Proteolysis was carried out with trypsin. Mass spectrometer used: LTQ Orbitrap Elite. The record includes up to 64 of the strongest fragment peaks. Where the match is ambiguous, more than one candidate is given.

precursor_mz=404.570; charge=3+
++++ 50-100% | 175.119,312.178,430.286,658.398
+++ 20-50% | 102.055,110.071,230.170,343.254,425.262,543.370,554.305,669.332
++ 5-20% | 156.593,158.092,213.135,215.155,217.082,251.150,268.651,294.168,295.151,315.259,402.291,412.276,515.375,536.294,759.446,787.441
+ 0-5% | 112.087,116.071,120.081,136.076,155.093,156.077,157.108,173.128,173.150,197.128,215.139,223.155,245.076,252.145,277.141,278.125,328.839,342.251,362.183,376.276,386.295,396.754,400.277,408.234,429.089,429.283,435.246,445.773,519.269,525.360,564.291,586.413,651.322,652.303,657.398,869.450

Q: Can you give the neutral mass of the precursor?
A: Multiplying (m/z − 1.00728) by 3 gives a neutral mass of 1210.688 Da.

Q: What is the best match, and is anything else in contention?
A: (tmt)-LSLDELHR
Conf.: 99%
Also possible: none found

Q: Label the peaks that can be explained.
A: imm. E 102.055, imm. H 110.071, imm. R-NH3 112.087, y2^2 156.593, y1-H2O 157.108, y1-NH3 158.092, y1 175.119, y3^2 213.135, internal DE-CO 217.082, internal LH-CO 223.155, intact tag 230.170, internal DE 245.076, internal LH 251.150, y4-H2O^2 268.651, y2-H2O 294.168, y2-NH3 295.151, y2 312.178, a1 315.259, b1 343.254, a2 402.291, y3-NH3 408.234, b2-H2O 412.276, y3 425.262, b2 430.286, a3 515.375, b3-H2O 525.360, y4-H2O 536.294, b3 543.370, y4 554.305, y5-H2O 651.322, y5-NH3 652.303, b4 658.398, y5 669.332, a5 759.446, b5 787.441, y7 869.450

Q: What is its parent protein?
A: Sodium/potassium-transporting ATPase subunit alpha-1 (Atp1a1, P06685), residues 46 to 53.

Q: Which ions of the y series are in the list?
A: y1, y2, y3, y4, y5 and y7.

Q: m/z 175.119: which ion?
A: What appears at m/z 175.119 is y1, namely the last residue (R), charge 1+.

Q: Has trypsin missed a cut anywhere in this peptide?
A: Missed sites: 0.